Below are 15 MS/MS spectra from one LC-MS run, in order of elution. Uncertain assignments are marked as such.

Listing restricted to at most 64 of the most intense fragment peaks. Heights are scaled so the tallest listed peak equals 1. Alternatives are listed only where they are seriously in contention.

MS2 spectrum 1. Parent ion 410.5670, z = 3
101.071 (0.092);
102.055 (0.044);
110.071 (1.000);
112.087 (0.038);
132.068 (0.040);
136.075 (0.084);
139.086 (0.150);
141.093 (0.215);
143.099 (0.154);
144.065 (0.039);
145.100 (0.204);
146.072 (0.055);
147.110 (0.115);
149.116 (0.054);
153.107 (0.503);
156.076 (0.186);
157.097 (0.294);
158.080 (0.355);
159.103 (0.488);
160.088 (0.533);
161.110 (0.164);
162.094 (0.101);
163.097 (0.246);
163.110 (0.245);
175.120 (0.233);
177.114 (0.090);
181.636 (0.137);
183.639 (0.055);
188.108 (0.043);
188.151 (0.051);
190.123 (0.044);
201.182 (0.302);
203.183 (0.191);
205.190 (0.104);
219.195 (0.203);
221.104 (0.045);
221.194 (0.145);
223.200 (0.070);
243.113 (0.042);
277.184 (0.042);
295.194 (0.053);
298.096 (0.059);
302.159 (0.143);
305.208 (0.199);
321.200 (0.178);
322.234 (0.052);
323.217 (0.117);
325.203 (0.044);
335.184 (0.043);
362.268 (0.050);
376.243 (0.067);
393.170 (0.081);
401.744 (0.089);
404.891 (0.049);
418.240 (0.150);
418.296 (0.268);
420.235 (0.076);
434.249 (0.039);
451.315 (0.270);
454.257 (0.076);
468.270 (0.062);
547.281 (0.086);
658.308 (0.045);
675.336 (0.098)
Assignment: [iTRAQ8plex]-LHQETAAR
Match probability: 99%
Formula: C45[13C]7H88N17[15N]O16
Theoretical neutral mass: 1228.6831 Da
Mass error: -3.2 ppm
Bond coverage: 6 of 7
Organism: Penaeus vannamei
Fragment annotation:
101.071  immonium Q
102.055  immonium E
110.071  immonium H
112.087  immonium R-NH3
159.103  y3^2+
175.120  y1
404.891  precursor-NH3^3+
418.240  y4
418.296  b1
547.281  y5
658.308  y6-NH3
675.336  y6

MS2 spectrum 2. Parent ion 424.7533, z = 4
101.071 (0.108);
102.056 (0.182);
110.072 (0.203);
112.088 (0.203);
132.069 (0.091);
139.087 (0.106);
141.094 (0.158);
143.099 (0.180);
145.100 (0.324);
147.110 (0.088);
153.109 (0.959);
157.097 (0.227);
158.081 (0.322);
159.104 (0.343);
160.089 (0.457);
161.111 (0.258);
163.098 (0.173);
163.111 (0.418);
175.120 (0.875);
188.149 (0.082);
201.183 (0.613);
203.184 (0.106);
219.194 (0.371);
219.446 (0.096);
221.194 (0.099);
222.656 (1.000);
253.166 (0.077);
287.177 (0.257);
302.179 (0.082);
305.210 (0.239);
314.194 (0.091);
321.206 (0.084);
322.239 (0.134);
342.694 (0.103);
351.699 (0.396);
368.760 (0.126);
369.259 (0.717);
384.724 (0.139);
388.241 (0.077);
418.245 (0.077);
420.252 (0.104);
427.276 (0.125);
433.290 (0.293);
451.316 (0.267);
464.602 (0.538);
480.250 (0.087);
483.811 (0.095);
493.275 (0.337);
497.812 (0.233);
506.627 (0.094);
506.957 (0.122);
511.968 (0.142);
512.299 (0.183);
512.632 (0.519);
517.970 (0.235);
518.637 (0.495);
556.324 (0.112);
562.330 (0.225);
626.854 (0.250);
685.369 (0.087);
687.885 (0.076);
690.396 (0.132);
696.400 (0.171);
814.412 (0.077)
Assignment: [iTRAQ8plex]-K[iTRAQ8plex]QEEELRR
Match probability: 99%
Formula: C58[13C]14H126N22[15N]2O22
Theoretical neutral mass: 1694.9889 Da
Mass error: -2.8 ppm
Bond coverage: 6 of 7
Organism: Penaeus vannamei
Fragment annotation:
101.071  immonium Q
102.056  immonium E
112.088  immonium R-NH3
175.120  y1
222.656  y3^2+
287.177  y4^2+
314.194  y2-NH3
342.694  y5-H2O^2+
351.699  y5^2+
369.259  b1^2+
420.252  precursor-H2O^4+
427.276  y3-NH3
433.290  b2^2+
480.250  y7^2+
497.812  b3^2+
556.324  y4-NH3
562.330  b4^2+
626.854  b5^2+
685.369  y5-NH3
814.412  y6-NH3

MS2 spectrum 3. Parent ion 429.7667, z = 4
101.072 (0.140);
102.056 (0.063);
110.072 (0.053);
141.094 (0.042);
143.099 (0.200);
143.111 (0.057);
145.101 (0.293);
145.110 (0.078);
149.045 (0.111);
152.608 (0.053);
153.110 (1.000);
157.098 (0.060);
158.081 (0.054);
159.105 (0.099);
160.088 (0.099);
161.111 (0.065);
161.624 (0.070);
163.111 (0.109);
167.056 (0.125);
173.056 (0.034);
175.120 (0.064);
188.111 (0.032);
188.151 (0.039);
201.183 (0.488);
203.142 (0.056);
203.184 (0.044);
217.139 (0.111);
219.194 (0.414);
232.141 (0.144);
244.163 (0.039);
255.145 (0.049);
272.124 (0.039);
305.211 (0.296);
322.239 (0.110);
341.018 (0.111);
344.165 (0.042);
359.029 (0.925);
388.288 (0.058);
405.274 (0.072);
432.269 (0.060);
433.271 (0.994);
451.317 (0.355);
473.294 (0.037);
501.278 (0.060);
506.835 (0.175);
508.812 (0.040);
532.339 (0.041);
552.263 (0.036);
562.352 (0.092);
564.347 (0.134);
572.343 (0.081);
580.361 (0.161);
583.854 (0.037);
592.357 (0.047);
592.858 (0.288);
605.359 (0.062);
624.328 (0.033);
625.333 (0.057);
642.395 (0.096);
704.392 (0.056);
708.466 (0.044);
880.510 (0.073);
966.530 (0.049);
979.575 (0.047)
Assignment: [iTRAQ8plex]-QVGDK[iTRAQ8plex]EK[iTRAQ8plex]
Match probability: 99%
Formula: C54[13C]21H130N19[15N]3O22
Theoretical neutral mass: 1715.0346 Da
Mass error: +1.8 ppm
Bond coverage: 6 of 6
Organism: Penaeus vannamei
Fragment annotation:
101.072  immonium Q
102.056  immonium E
272.124  internal VGD
305.211  cleaved tag
405.274  a1
433.271  b1
451.317  y1
506.835  y3^2+
532.339  b2
562.352  y2-H2O
564.347  y4^2+
580.361  y2
583.854  y5-H2O^2+
592.858  y5^2+
605.359  internal GDK[iTRAQ8plex]
642.395  y6^2+
704.392  b4

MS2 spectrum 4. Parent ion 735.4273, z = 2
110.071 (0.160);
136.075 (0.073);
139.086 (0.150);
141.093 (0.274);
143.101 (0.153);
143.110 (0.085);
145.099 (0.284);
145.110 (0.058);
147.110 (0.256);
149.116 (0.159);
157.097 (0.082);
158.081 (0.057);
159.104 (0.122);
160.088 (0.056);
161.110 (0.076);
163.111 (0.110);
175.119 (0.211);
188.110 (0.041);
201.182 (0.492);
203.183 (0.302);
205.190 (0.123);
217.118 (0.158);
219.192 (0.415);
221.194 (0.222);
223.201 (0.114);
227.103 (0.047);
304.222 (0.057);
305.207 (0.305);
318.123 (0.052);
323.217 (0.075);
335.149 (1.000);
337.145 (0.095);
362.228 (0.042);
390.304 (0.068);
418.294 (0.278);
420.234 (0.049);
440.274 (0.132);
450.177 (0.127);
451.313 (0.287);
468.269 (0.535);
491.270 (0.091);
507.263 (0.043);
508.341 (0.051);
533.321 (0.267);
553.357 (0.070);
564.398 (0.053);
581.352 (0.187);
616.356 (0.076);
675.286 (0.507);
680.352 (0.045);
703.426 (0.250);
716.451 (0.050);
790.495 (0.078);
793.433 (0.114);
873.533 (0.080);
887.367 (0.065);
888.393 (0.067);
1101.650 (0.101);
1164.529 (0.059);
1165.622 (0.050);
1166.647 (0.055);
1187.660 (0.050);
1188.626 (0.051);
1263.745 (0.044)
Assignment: [iTRAQ8plex]-IDM[Oxidation]PEIK[iTRAQ8plex]
Match probability: 90%
Formula: C51[13C]14H112N14[15N]2O19S
Theoretical neutral mass: 1468.8421 Da
Mass error: -1.4 ppm
Bond coverage: 5 of 6
Organism: Penaeus vannamei
Fragment annotation:
390.304  a1
418.294  b1
451.313  y1
533.321  b2
564.398  y2
616.356  b3-CH4SO
680.352  b3
703.426  precursor-CH4SO^2+
790.495  y4
873.533  y5-CH4SO

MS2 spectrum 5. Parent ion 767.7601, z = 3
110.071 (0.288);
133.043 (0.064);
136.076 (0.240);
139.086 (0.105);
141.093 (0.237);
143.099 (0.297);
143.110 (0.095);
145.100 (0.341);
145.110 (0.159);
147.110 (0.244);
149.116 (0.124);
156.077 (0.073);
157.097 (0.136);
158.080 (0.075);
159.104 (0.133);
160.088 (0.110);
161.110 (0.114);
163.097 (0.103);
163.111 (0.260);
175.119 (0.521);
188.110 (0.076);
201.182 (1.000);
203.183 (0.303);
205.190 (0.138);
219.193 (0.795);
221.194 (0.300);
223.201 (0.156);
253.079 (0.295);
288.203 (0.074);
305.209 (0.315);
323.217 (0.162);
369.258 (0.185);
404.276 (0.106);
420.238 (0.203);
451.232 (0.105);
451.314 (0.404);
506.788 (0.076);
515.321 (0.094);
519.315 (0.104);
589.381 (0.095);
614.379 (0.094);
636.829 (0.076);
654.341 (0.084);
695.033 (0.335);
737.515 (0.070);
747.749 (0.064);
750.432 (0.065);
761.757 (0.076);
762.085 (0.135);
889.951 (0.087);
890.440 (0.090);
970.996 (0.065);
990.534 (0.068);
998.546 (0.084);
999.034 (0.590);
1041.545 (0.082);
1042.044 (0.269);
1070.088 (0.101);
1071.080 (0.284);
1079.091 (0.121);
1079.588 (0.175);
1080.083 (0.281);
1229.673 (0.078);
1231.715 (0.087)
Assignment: [iTRAQ8plex]-K[iTRAQ8plex]YEMEK[iTRAQ8plex]EFER
Match probability: 90%
Formula: C82[13C]21H165N24[15N]3O29S
Theoretical neutral mass: 2300.2603 Da
Mass error: -0.8 ppm
Bond coverage: 5 of 9
Organism: Penaeus vannamei
Fragment annotation:
136.076  immonium Y
175.119  y1
369.258  b1^2+
451.232  y3
506.788  y5^2+
515.321  b3^2+
636.829  y7^2+
737.515  b1
761.757  precursor-H2O^3+
762.085  precursor-NH3^3+

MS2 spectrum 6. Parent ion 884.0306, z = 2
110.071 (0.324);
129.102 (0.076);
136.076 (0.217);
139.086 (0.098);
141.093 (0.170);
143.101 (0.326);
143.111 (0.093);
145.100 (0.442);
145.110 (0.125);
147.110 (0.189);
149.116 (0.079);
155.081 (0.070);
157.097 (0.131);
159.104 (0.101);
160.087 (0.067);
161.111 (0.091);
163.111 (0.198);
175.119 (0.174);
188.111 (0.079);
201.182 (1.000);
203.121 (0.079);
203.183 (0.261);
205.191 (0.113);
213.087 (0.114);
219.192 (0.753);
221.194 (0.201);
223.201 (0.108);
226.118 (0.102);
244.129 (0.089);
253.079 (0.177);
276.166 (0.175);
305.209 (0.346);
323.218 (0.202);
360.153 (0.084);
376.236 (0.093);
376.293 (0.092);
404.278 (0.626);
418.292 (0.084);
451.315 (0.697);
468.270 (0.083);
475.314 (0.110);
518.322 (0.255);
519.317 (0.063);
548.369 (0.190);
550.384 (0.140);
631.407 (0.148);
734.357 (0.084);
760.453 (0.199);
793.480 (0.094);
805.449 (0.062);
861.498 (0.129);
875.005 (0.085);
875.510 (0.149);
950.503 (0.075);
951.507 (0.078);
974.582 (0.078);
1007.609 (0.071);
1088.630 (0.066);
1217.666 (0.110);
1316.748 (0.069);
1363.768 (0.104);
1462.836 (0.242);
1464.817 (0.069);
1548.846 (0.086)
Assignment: [iTRAQ8plex]-VNLETLNEVK[iTRAQ8plex]
Match probability: 99%
Formula: C64[13C]14H135N19[15N]2O24
Theoretical neutral mass: 1766.0399 Da
Mass error: +3.8 ppm
Bond coverage: 9 of 9
Fragment annotation:
376.293  a1
404.278  b1
451.315  y1
518.322  b2
550.384  y2
631.407  b3
760.453  b4
793.480  y4
861.498  b5
875.005  precursor-H2O^2+
875.510  precursor-NH3^2+
974.582  b6
1007.609  y6
1088.630  b7
1217.666  b8
1316.748  b9
1363.768  y9

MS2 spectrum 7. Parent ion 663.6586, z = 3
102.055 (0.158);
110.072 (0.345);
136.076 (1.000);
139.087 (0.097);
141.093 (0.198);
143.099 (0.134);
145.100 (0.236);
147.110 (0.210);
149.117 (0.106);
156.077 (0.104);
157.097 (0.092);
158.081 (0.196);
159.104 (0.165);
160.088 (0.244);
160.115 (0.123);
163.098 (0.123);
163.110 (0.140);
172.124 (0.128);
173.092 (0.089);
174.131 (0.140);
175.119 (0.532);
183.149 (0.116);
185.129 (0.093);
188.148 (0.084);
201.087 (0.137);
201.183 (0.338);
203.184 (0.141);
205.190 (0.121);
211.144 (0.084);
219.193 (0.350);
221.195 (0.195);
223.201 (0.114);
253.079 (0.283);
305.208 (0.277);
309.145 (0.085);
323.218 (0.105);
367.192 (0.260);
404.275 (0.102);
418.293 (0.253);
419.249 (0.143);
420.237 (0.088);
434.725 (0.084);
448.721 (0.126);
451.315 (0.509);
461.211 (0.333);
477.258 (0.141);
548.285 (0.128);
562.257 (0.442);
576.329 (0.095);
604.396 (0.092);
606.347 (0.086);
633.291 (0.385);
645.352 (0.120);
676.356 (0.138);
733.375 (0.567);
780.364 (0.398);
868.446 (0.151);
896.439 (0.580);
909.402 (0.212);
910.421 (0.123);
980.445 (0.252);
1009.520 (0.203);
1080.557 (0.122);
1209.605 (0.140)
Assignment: [iTRAQ8plex]-NEQGYLAEFATGNDR
Match probability: 99%
Formula: C78[13C]7H129N24[15N]O30
Theoretical neutral mass: 1987.9542 Da
Mass error: -0.1 ppm
Bond coverage: 11 of 14
Organism: Penaeus vannamei
Fragment annotation:
102.055  immonium E
136.076  immonium Y
173.092  internal AT
175.119  y1
185.129  internal LA
201.087  internal AE
419.249  b1
461.211  y4
562.257  y5
633.291  y6
676.356  b3
733.375  b4
780.364  y7
868.446  a5
896.439  b5
909.402  y8
980.445  y9
1009.520  b6
1080.557  b7
1209.605  b8

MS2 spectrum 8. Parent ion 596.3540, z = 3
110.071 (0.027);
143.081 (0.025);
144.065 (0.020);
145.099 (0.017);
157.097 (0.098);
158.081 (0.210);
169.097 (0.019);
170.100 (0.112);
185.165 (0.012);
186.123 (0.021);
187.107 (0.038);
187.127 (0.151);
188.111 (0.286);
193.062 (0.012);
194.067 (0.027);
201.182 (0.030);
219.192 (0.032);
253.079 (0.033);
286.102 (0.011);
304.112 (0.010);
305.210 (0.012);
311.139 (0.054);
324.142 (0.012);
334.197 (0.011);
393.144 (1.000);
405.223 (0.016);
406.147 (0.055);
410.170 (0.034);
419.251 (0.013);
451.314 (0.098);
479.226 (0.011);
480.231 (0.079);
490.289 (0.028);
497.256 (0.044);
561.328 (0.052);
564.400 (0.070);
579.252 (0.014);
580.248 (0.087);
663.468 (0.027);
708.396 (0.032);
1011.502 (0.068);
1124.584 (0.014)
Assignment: [iTRAQ8plex]-NAAFTSDIVLK[iTRAQ8plex]
Match probability: 90%
Formula: C67[13C]14H135N19[15N]2O23
Theoretical neutral mass: 1786.0450 Da
Mass error: -2.7 ppm
Bond coverage: 8 of 10
Fragment annotation:
305.210  cleaved tag
419.251  b1
451.314  y1
490.289  b2
561.328  b3
564.400  y2
663.468  y3
708.396  b4
1011.502  b7
1124.584  b8

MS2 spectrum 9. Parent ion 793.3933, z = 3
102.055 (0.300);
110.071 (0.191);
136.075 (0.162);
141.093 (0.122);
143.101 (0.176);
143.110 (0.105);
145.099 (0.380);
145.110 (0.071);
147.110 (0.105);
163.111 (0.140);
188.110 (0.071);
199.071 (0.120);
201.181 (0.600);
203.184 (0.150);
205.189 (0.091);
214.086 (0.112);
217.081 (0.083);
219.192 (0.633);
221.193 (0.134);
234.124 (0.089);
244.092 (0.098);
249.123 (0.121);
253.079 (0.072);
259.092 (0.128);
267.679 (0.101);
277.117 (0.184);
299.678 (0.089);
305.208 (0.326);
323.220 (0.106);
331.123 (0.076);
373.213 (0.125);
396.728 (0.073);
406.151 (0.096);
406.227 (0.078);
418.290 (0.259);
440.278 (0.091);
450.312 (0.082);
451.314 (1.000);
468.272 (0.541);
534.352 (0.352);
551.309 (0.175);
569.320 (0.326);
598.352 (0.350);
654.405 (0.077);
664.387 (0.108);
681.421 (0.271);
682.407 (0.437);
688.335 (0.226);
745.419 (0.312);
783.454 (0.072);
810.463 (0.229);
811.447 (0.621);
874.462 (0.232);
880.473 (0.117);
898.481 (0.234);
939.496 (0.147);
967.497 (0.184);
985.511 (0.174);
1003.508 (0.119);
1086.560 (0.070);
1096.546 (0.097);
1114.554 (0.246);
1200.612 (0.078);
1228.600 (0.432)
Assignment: [iTRAQ8plex]-YTLESSENFEEFM[Oxidation]K[iTRAQ8plex]
Match probability: 99%
Formula: C92[13C]14H160N22[15N]2O35S
Theoretical neutral mass: 2377.1609 Da
Mass error: -1.2 ppm
Bond coverage: 13 of 13
Organism: Penaeus vannamei
Fragment annotation:
102.055  immonium E
136.075  immonium Y
199.071  internal ES-H2O
217.081  internal ES
244.092  internal EN
249.123  internal FE-CO
259.092  internal EE
267.679  y2-CH4SO^2+
277.117  internal FE
299.678  y2^2+
331.123  internal SEN
373.213  y3^2+
440.278  a1
451.314  y1
468.272  b1
534.352  y2-CH4SO
551.309  b2-H2O
569.320  b2
598.352  y2
654.405  a3
664.387  b3-H2O
681.421  y3-CH4SO
682.407  b3
688.335  y8-H2O^2+
745.419  y3
783.454  a4
810.463  y4-CH4SO
811.447  b4
874.462  y4
880.473  b5-H2O
898.481  b5
967.497  b6-H2O
985.511  b6
1003.508  y5
1086.560  a7
1096.546  b7-H2O
1114.554  b7
1200.612  y7-CH4SO
1228.600  b8

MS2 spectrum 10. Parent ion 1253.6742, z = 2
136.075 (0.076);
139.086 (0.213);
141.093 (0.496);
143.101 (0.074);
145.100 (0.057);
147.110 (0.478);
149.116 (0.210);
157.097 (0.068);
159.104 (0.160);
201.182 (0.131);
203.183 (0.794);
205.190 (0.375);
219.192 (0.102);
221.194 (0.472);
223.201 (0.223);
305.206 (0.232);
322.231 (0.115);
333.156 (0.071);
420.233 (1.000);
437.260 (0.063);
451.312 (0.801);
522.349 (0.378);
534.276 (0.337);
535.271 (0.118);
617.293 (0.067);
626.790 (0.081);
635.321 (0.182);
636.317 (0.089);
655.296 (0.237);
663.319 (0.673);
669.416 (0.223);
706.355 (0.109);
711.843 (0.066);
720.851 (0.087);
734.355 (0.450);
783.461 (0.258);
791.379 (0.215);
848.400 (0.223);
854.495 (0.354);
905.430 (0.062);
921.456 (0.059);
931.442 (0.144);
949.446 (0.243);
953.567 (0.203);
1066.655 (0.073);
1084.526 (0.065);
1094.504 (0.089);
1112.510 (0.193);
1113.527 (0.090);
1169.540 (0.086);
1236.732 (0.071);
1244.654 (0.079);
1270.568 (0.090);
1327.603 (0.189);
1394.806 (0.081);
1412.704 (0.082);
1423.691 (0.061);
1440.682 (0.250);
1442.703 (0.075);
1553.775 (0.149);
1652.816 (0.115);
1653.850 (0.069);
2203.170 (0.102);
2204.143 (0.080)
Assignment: [iTRAQ8plex]-DNEAGGTYGTGLIVANFAK[iTRAQ8plex]
Match probability: 99%
Formula: C97[13C]14H176N28[15N]2O35
Theoretical neutral mass: 2505.3325 Da
Mass error: +0.5 ppm
Bond coverage: 18 of 18
Organism: Penaeus vannamei
Fragment annotation:
136.075  immonium Y
420.233  b1
451.312  y1
522.349  y2
534.276  b2
635.321  a3
663.319  b3
669.416  y3
734.355  b4
783.461  y4
791.379  b5
848.400  b6
854.495  y5
921.456  a7
931.442  b7-H2O
949.446  b7
953.567  y6
1066.655  y7
1094.504  b8-H2O
1112.510  b8
1169.540  b9
1236.732  y9
1244.654  precursor-H2O^2+
1270.568  b10
1327.603  b11
1394.806  y11
1440.682  b12
1553.775  b13
1652.816  b14

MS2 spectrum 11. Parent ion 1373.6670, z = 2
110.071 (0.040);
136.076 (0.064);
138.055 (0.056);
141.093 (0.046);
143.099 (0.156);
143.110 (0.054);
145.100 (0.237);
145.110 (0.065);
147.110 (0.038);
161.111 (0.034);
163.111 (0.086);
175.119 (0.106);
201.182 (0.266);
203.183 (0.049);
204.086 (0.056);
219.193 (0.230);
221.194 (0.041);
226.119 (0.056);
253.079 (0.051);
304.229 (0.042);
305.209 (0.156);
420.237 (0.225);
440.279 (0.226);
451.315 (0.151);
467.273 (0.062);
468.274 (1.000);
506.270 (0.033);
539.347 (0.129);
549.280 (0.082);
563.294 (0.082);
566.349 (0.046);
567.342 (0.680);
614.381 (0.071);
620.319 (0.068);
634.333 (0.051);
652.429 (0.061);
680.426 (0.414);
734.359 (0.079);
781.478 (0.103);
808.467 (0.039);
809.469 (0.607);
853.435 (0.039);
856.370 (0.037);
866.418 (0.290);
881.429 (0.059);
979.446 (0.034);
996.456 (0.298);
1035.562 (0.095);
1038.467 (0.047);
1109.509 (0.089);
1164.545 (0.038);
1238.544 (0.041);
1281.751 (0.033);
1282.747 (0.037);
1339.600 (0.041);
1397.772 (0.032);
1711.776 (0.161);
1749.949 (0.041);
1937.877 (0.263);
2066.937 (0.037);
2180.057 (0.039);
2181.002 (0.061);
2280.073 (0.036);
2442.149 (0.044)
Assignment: [iTRAQ8plex]-YVLEPEPQFTEAGDMTAGPYAR
Match probability: 99%
Formula: C116[13C]7H184N29[15N]O39S
Theoretical neutral mass: 2745.3263 Da
Mass error: -2.5 ppm
Bond coverage: 14 of 21
Fragment annotation:
136.076  immonium Y
175.119  y1
226.119  internal PQ
440.279  a1
468.274  b1
506.270  y4
539.347  a2
563.294  y5
567.342  b2
634.333  y6
652.429  a3
680.426  b3
781.478  a4
809.469  b4
866.418  y8
1035.562  b6
1038.467  y10
1109.509  y11
1238.544  y12
1339.600  y13
1711.776  y16
1937.877  y18
2066.937  y19

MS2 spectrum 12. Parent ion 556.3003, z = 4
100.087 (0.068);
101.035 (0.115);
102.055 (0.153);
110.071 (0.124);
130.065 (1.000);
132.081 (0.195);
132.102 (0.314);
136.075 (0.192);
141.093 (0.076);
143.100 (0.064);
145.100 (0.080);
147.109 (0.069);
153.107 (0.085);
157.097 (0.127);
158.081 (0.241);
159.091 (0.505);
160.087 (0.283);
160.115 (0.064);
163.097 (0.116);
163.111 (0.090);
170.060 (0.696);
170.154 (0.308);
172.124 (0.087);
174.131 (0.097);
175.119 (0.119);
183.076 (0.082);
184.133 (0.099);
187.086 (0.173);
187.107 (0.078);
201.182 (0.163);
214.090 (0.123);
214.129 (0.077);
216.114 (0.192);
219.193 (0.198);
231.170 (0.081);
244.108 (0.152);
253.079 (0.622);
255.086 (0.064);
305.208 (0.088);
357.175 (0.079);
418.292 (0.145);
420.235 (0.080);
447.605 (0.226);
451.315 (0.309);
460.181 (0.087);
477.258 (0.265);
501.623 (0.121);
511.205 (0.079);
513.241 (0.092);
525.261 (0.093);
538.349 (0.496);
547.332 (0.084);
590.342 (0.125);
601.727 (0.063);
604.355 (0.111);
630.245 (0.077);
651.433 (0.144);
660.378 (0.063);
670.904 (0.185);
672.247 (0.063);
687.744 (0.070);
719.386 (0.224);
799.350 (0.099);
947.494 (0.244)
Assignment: [iTRAQ8plex]-DGIEFNSFEEVISK[iTRAQ8plex]
Match probability: 90%
Formula: C86[13C]14H156N22[15N]2O32
Theoretical neutral mass: 2221.1728 Da
Mass error: -0.3 ppm
Bond coverage: 7 of 13
Organism: Penaeus vannamei
Fragment annotation:
102.055  immonium E
305.208  cleaved tag
420.235  b1
451.315  y1
477.258  b2
538.349  y2
590.342  b3
651.433  y3
719.386  b4

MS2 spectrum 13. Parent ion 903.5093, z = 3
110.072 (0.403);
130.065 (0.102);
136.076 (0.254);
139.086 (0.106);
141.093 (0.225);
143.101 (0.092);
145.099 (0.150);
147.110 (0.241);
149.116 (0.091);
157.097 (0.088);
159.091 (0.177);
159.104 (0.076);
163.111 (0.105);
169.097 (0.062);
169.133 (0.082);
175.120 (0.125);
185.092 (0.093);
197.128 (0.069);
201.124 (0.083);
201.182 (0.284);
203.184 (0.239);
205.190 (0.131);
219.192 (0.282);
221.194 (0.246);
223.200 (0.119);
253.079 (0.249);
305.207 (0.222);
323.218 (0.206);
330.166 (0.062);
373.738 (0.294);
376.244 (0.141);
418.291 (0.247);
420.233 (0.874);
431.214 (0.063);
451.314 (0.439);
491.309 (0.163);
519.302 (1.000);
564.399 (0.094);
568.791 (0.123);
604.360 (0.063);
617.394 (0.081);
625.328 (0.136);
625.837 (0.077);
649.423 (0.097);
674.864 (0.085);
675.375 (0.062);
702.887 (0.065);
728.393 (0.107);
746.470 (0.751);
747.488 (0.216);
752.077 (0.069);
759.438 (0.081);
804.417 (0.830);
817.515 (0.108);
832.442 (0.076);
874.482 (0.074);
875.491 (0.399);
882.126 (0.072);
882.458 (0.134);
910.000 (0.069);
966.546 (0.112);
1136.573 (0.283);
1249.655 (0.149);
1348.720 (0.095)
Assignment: [iTRAQ8plex]-AQLSDTTDIVTTLDLAPPTK[iTRAQ8plex]
Match probability: 90%
Formula: C105[13C]14H202N28[15N]2O40
Theoretical neutral mass: 2707.5105 Da
Mass error: -1.6 ppm
Bond coverage: 9 of 19
Organism: Penaeus vannamei
Fragment annotation:
373.738  y4^2+
376.244  b1
451.314  y1
617.394  b3
649.423  y3
746.470  y4
817.515  y5
1136.573  b8
1249.655  b9
1348.720  b10

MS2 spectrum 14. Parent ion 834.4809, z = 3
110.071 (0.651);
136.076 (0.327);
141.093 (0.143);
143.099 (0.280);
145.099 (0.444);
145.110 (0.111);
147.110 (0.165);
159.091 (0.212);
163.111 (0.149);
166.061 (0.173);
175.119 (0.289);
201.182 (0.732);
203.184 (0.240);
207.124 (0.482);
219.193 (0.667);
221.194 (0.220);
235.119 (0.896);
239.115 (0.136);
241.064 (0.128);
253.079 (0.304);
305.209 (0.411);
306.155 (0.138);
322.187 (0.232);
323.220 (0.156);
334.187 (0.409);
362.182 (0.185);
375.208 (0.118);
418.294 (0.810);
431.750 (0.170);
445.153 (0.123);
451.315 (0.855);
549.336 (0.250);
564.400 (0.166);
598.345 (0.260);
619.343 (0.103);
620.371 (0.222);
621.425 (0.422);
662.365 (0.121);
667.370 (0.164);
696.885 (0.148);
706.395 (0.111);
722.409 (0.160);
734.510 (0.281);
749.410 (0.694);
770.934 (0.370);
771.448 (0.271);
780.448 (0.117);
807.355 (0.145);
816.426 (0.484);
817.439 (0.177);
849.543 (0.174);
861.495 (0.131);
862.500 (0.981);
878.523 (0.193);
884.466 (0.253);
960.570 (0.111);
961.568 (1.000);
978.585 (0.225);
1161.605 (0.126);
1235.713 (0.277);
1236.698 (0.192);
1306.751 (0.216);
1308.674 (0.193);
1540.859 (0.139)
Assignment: [iTRAQ8plex]-IMAELVPHAGSIEDIGLK[iTRAQ8plex]
Match probability: 99%
Formula: C98[13C]14H189N27[15N]2O32S
Theoretical neutral mass: 2500.4185 Da
Mass error: +1.0 ppm
Bond coverage: 16 of 17
Organism: Penaeus vannamei
Fragment annotation:
110.071  immonium H
207.124  internal PH-CO
235.119  internal PH
306.155  internal PHA
334.187  internal VPH
418.294  b1
451.315  y1
549.336  b2
564.400  y2
598.345  b8^2+
620.371  b3
621.425  y3
662.365  b10^2+
696.885  b11-H2O^2+
722.409  y11^2+
734.510  y4
749.410  b4
770.934  y12^2+
849.543  y5
862.500  b5
884.466  b14^2+
960.570  y6-H2O
961.568  b6
978.585  y6
1235.713  y9
1306.751  y10
1540.859  y12

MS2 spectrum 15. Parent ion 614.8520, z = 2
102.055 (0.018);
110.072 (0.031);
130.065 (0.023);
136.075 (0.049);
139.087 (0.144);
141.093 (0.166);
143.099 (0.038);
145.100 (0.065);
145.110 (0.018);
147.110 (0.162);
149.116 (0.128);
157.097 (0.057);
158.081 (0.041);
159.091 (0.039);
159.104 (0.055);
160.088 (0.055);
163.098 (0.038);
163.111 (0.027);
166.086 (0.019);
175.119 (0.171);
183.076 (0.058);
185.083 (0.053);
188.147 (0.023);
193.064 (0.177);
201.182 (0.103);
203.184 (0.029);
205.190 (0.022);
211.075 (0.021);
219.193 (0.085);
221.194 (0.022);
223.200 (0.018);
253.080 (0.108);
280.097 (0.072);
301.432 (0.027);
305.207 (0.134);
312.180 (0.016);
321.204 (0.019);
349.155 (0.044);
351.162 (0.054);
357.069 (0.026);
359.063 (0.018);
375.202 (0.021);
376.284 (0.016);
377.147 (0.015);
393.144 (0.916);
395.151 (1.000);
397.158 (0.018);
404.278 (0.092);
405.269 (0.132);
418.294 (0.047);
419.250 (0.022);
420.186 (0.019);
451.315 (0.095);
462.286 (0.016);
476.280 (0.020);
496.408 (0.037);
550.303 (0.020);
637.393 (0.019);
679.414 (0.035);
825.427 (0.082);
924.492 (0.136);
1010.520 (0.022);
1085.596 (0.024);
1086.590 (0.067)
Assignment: [iTRAQ8plex]-VFQIFDR
Match probability: 75%
Fragment annotation:
175.119  y1
376.284  a1
404.278  b1
420.186  y3-NH3
550.303  y4
679.414  b3
825.427  y6

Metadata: organism=Penaeus vannamei. Proteolysis: trypsin. Instrument of acquisition: Q Exactive HF.